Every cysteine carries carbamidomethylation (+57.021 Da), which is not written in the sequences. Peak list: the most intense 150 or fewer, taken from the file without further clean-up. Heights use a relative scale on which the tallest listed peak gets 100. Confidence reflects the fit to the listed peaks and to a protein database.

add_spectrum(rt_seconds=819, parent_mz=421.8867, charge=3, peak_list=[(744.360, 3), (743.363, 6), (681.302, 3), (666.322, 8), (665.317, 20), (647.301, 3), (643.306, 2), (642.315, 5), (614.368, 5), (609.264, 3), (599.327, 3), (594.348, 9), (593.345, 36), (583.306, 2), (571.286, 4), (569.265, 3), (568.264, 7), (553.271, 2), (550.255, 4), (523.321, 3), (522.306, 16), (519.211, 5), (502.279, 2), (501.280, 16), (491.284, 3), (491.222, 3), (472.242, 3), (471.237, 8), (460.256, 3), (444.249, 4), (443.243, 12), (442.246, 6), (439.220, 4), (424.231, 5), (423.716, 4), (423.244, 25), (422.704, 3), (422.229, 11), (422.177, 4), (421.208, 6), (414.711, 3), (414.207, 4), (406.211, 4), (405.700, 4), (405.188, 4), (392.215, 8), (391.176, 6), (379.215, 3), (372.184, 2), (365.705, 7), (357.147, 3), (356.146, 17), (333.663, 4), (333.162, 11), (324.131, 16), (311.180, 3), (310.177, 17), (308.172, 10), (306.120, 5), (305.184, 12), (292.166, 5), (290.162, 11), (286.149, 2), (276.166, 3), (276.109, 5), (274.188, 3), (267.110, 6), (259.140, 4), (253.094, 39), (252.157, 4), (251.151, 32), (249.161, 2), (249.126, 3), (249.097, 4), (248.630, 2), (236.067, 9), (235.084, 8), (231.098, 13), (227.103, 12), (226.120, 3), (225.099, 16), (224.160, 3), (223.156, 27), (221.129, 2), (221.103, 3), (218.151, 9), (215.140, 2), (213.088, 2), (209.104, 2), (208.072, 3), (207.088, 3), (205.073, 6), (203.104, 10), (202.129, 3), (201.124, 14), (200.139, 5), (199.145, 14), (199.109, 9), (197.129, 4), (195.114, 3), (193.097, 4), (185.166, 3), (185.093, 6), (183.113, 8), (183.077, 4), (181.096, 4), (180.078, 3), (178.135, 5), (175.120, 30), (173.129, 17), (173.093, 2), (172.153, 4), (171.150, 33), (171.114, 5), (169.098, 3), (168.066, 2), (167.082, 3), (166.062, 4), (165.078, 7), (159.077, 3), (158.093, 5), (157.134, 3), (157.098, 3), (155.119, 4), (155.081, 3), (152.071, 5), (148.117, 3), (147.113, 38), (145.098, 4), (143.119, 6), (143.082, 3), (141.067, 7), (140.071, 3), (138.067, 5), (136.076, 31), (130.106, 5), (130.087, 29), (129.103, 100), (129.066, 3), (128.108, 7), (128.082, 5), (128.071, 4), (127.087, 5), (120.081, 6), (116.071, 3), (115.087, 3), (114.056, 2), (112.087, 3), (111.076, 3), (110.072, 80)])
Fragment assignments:
| m/z | ion |
|---|---|
| 110.072 | imm H |
| 111.076 | imm H isotope |
| 129.103 | y1-H2O |
| 130.087 | y1-NH3 |
| 130.106 | y1-H2O isotope |
| 136.076 | imm Y |
| 147.113 | y1 |
| 148.117 | y1 isotope |
| 223.156 | a2 |
| 224.160 | a2 isotope |
| 251.151 | b2 |
| 252.157 | b2 isotope |
| 290.162 | b3-H2O |
| 292.166 | y2-H2O |
| 308.172 | b3 |
| 310.177 | y2 |
| 311.180 | y2 isotope |
| 333.162 | y5 2+ |
| 333.663 | y5 2+ isotope |
| 356.146 | PEE internal |
| 357.147 | PEE internal isotope |
| 421.208 | y3-H2O |
| 439.220 | y3 |
| 443.243 | a4 |
| 444.249 | a4 isotope |
| 471.237 | b4 |
| 472.242 | b4 isotope |
| 519.211 | PEEY internal |
| 550.255 | y4-H2O |
| 568.264 | y4 |
| 569.265 | y4 isotope |
| 599.327 | b5 |
| 647.301 | y5-H2O |
| 665.317 | y5 |
| 666.322 | y5 isotope |
ID: HLGYKPEEYK (very strong, 99%)
Modified residues: none
Molecular formula: C59H86N14O17
Calculated mass: 1262.6295 Da
Precursor mass error: +6.9 ppm
Share of listed intensity explained: 42%
Bonds covered: 8 of 9
From protein: Unconventional myosin-Ic (MYO1C, O00159)
Taxon: Homo sapiens
Precursor neutral mass: 1262.638 Da
Order not shown by the fragments: H1-L2

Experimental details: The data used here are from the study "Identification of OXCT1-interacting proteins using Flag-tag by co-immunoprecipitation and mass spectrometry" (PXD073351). The sample material stems from Homo sapiens. Conditions of this sample: strain: Huh7; material: cells; extract: Flag immunoprecipitate, in-gel trypsin digest. The digestion used trypsin. MS instrument: Q Exactive HF-X | fragmentation: HCD.